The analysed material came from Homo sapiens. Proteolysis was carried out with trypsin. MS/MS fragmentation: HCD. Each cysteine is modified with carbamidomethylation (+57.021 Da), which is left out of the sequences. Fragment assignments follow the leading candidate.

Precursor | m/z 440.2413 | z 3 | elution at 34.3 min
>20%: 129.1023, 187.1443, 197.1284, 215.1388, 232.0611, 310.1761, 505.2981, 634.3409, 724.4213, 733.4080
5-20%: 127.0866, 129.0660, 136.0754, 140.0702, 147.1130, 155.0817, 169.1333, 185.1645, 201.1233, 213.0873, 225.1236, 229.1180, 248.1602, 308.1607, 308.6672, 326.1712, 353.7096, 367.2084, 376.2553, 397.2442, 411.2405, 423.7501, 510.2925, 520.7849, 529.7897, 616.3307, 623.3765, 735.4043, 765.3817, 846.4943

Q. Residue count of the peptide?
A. 11 residues in total.

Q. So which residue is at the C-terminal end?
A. Residue: lysine (K).

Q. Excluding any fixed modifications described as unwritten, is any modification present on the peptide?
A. Negative.

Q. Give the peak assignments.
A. 147.1130 -> y_1 +K | 248.1602 -> y_2 +T | 376.2553 -> y_3 +K | 505.2981 -> y_4 +E | 634.3409 -> y_5 +E | 733.4080 -> y_6 +V | 367.2084 -> y_6²⁺ | 846.4943 -> y_7 +L | 423.7501 -> y_7²⁺ | 129.1023 -> y_1-H2O | 616.3307 -> y_5-H2O | 308.6672 -> y_5-H2O²⁺ | 529.7897 -> y_9-H2O²⁺ | 225.1236 -> b_2-H2O | 215.1388 -> a_2

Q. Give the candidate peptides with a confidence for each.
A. EIETLVEEKTK, 99%

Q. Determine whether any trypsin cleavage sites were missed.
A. Cleavage was missed after K9, for a total of 1.

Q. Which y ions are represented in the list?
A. y1, y2, y3, y4, y5, y6 and y7.